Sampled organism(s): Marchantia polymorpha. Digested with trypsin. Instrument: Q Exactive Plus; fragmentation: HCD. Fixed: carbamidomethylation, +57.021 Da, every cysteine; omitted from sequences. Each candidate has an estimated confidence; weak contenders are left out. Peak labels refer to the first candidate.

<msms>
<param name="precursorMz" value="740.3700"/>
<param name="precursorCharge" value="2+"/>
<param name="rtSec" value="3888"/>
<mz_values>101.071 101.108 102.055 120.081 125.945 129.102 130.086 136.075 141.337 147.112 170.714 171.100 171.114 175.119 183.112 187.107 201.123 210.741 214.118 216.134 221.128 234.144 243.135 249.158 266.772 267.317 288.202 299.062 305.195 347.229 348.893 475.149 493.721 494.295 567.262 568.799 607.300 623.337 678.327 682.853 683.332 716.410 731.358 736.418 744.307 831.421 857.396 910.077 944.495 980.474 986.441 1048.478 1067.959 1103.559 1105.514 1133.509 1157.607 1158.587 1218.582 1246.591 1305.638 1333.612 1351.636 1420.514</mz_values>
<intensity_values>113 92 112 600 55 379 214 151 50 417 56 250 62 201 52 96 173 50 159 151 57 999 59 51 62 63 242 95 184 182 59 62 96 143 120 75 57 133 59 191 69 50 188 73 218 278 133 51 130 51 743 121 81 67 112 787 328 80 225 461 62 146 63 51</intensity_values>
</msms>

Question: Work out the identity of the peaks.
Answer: 101.11: imm(K), 102.06: imm(E), 120.08: imm(F), 129.10: y1-H2O, 130.09: y1-NH3, 147.11: y1, 183.11: internal-IS-H2O, 187.11: a2, 201.12: internal-IS, 216.13: y2-H2O, 234.14: y2, 243.14: internal-IE, 347.23: y3, 493.72: b8^2, 494.30: y4, 567.26: b9^2, 568.80: y9^2, 623.34: y5, 682.85: y11^2, 731.36: precursor-H2O^2, 736.42: y6, 744.31: b6, 857.40: b7, 980.47: y8, 986.44: b8, 1105.51: a9, 1133.51: b9, 1246.59: b10, 1333.61: b11

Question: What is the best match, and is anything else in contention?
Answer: DVEREDIEFISK (firm)

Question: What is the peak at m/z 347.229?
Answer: m/z 347.229 is y3: the last 3 residues (ISK), charge 1+.